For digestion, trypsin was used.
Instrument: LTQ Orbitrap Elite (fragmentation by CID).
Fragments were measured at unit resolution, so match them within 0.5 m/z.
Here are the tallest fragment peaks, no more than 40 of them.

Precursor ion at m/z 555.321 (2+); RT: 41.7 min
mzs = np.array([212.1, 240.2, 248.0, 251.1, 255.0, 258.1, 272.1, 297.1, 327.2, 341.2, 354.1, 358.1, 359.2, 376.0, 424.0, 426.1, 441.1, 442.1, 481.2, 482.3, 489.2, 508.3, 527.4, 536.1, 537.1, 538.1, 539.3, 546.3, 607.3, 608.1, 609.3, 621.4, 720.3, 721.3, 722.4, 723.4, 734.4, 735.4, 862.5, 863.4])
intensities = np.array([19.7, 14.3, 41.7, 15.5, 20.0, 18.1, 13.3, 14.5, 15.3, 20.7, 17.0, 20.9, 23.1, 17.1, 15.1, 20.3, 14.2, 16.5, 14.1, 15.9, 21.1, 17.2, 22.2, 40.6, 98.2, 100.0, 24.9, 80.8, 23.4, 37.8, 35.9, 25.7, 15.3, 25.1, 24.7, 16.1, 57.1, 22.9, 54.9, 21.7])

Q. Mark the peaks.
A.
240.2 → b2-H2O
248.0 → y2
258.1 → b2
358.1 → y3-H2O
376.0 → y3
489.2 → y4
508.3 → b4
546.3 → p-H2O^2
621.4 → b5
734.4 → b6
735.4 → b6 isotope
862.5 → b7
863.4 → b7 isotope

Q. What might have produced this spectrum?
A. TRYSIIQTK
Conf.: 0.99

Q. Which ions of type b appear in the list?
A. b2, b4, b5, b6 and b7.

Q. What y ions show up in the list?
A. y2, y3 and y4.